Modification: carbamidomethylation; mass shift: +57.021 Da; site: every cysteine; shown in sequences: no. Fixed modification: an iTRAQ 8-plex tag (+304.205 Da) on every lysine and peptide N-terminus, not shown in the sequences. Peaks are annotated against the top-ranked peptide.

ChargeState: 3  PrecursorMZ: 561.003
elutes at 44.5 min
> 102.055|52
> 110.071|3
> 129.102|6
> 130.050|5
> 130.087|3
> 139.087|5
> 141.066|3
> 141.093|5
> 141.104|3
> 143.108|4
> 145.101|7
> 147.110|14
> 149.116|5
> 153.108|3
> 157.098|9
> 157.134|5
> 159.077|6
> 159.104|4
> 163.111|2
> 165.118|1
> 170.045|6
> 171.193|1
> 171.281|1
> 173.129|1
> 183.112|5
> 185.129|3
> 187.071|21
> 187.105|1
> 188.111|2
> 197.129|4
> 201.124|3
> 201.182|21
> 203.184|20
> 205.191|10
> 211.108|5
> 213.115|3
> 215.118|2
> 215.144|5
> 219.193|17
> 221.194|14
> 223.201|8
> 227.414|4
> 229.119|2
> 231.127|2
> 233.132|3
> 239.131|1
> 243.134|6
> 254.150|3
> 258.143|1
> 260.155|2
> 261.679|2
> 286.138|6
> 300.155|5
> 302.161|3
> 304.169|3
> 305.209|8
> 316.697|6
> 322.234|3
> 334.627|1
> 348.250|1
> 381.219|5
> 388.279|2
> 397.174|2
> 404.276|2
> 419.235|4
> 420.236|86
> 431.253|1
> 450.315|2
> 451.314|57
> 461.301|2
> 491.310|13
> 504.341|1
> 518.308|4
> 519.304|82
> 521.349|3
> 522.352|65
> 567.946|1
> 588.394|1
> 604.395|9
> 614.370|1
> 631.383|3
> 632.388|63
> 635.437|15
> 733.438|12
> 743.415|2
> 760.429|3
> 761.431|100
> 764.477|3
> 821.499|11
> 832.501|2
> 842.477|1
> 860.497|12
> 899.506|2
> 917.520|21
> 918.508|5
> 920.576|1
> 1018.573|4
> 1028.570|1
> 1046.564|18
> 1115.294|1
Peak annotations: {"451.314": "y1", "522.352": "y2", "261.679": "y2++", "635.437": "y3", "764.477": "y4", "821.499": "y5", "631.383": "y9++", "420.236": "b1", "519.304": "b2", "632.388": "b3", "761.431": "b4", "860.497": "b5", "917.520": "b6", "1046.564": "b7", "504.341": "y2-H2O", "743.415": "b4-H2O", "899.506": "b6-H2O", "491.310": "a2", "604.395": "a3", "733.438": "a4", "832.501": "a5", "1018.573": "a7", "129.102": "internal-VG-CO", "157.098": "internal-VG", "157.134": "internal-LA-CO", "159.077": "internal-GE-CO", "185.129": "internal-LA", "187.071": "internal-GE", "243.134": "internal-LE", "286.138": "internal-EVG", "300.155": "internal-GEL", "102.055": "E immonium", "305.209": "tag ion"}
Best hit: DVLEVGELAK [very high]
PTMs: only the fixed ones | Theoretical neutral mass: 1679.9919 Da | Intensity explained: 72% | Backbone bonds with an ion: 9 of 9 | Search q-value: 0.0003 | Source protein: N-alpha-acetyltransferase 50 (NAA50, A0A8C2NAP5) | Protein positions: 50-59 | Taxon: Capra hircus | Order not fixed by the main ion series: none

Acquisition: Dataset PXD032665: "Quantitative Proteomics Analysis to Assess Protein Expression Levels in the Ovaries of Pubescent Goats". Taxon: Capra hircus. Recorded for this sample: strain: Anhui white goat; material: ovary; itraq mix: prepubertal and pubertal ovaries. Protease: trypsin. Note that the instrument was Q Exactive HF.